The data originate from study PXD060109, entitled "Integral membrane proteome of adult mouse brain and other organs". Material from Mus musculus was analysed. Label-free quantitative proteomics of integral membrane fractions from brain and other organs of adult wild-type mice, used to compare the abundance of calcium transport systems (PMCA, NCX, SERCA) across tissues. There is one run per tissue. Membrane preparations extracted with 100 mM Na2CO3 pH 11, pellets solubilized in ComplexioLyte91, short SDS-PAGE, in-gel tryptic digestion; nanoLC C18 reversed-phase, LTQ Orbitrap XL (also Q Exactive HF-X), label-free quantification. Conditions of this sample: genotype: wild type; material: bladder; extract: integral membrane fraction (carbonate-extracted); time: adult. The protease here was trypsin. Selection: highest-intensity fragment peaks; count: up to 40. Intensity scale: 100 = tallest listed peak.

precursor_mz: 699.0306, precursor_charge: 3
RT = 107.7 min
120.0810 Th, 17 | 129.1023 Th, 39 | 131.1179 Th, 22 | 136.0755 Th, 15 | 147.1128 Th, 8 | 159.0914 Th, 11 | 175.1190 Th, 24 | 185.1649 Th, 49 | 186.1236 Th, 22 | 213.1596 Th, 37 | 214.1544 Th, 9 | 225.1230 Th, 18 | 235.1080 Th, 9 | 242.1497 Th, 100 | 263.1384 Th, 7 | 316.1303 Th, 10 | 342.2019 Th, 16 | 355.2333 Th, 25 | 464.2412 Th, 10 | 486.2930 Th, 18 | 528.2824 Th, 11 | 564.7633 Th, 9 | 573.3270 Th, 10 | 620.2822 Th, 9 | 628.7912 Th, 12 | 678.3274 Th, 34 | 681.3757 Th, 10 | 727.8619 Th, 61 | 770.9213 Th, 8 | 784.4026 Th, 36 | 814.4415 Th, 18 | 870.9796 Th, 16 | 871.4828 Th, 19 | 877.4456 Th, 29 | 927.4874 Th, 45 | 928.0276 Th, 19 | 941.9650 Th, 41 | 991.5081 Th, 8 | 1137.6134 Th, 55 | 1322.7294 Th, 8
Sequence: LVEWIVVQC[Carbamidomethyl]GPDVGRPDR (very high, 99%)
Modified residues: carbamidomethylation on C9
Formula: C92H147N27O27S
Precursor mass error: +0.9 ppm
Cleavages seen: 9 of 17
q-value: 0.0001
Protein: Transgelin (Tagln, P37804)
Protein positions: 30-47
Species: Mus musculus
Observed mass: 2094.070 Da
Order not fixed by the main ion series: C9-D17
Peak labels:
ion	m/z
y13²⁺	727.8619
a2	185.1649
y16²⁺	941.9650
b2	213.1596
y14²⁺	784.4026
y12²⁺	678.3274
y15²⁺	877.4456
y1	175.1190
b3	342.2019
y11²⁺	628.7912
b4	528.2824
Imm-W	159.0914
EW internal	316.1303
y6-H2O	681.3757
y11-NH3²⁺	620.2822
y10²⁺	564.7633
y17²⁺	991.5081
Looks chimeric with: IQILSFAGKPLPQESPIEK (3+, m/z 699.07): y1 147.1128, b2 242.1497, b3 355.2333, y4 486.2930, y5 573.3270, y10 1137.6134, y12 1322.7294